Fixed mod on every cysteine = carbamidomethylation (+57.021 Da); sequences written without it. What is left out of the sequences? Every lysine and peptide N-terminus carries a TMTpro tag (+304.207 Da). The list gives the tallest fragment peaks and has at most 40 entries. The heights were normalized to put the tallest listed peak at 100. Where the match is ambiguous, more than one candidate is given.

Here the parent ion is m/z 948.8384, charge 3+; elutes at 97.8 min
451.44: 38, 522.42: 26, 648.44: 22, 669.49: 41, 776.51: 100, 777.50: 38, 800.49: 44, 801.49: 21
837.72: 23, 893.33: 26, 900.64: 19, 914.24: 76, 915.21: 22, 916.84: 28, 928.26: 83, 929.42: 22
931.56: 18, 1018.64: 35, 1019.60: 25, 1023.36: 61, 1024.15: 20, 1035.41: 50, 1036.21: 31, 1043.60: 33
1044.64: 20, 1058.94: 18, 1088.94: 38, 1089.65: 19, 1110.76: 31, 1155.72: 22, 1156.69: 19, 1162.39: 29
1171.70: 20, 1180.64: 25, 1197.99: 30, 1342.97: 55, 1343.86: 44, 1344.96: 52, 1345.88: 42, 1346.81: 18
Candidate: ETLQPAVQFGGQEHAFMFAK (0.99)
Modifications: only the fixed ones | Precursor mass error: +0.3 ppm | Intensity explained: 59% | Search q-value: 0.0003 | Source protein: Endosomal/lysosomal proton channel TMEM175 (Tmem175, Q6AY05) | Observed mass: 2843.493 Da | Residues whose order the peaks leave open: E1-L3, P5-V7, F9-E13, A15-F16
Peaks accounted for: y1 451.44; y2 522.42; b3 648.44; y3 669.49; b4 776.51; b4 M+1 777.50; y4 800.49; y4 M+1 801.49; y12++ 837.72; b14++ 914.24; y6 1018.64; y6 M+1 1019.60; b16++ 1023.36; y16++ 1035.41; b7 1043.60; b7 M+1 1044.64; b17++ 1088.94; y7 1155.72; y7 M+1 1156.69; b18++ 1162.39; b8 1171.70; b19++ 1197.99

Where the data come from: The sample was obtained from Rattus norvegicus. Experimental condition: material: neurointermediate lobe of pituitary; strain: Sprague Dawley; fraction: 12. Cleaved with trypsin. Measured on Orbitrap Fusion Lumos (CID). Expect fragment mass errors of up to 0.5 m/z.